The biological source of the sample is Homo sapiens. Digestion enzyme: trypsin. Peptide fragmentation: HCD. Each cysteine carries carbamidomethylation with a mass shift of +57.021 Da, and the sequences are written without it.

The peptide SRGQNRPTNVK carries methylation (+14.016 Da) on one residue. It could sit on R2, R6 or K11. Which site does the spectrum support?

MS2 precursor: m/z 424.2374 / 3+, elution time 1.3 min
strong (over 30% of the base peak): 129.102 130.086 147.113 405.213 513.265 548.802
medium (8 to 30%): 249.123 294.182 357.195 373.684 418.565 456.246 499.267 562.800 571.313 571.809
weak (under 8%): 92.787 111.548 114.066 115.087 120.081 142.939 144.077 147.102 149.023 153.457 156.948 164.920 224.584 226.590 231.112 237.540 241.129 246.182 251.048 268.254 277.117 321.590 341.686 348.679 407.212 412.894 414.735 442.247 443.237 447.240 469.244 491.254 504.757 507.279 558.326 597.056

The assignment to R2 agrees with y7^2 at 414.735, b4 at 443.237 and y9^2 at 507.279, while the assignment to R6 does not. The ion evidence from y1 at 147.113, b9^2 at 513.265 and b10^2 at 562.800 matches a modified R2 and not a modification on K11. It sits on R2: SR[+14.0157]GQNRPTNVK.

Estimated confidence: 99%
Peak assignments: y1 = 147.113; y2 = 246.182; y5 = 558.326; y7^2 = 414.735; y9^2 = 507.279; b4 = 443.237; b6^2 = 357.195; b8^2 = 456.246; b9^2 = 513.265; b10^2 = 562.800; y1-18 = 129.102; y1-17 = 130.086; b2-17 = 241.129; b6-17^2 = 348.679; b8-18^2 = 447.240; b9-17^2 = 504.757; precursor-17^3 = 418.565